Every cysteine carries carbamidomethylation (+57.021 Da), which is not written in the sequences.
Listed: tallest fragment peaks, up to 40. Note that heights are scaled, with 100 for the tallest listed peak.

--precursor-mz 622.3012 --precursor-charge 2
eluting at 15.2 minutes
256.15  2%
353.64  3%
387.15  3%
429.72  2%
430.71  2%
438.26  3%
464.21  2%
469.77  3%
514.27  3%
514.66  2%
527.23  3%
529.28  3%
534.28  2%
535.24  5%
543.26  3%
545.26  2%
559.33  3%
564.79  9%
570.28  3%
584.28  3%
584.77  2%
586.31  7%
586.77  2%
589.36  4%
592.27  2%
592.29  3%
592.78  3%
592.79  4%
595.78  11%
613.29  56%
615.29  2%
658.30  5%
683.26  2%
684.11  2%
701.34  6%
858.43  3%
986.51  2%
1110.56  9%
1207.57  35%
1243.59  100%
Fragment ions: 586.31 -> y4 | 701.34 -> y5 | 564.79 -> y8^2 | 543.26 -> b4 | 658.30 -> b5 | 535.24 -> b8^2 | 1110.56 -> y8-H2O | 613.29 -> precursor-H2O^2 | 1243.59 -> precursor
Match: DRDRDWQPR
How sure: 0.98
Modified residues: none | Calculated monoisotopic mass: 1242.5854 Da | Precursor error: +2.0 ppm | Intensity explained: 62% | Bond coverage: 4 of 8 | Protein match: DUF4167 domain-containing protein (CCNA_00920, A0A0H3C6N5) | Organism: Caulobacter vibrioides | Residues the ladder does not order: R2-R4, W6-P8

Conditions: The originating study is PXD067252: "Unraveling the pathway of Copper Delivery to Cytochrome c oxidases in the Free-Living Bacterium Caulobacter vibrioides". The analysed material came from Caulobacter vibrioides NA1000. The sample: strain: NA1000; material: whole cells. Cleavage enzyme: trypsin. MS instrument: timsTOF Pro.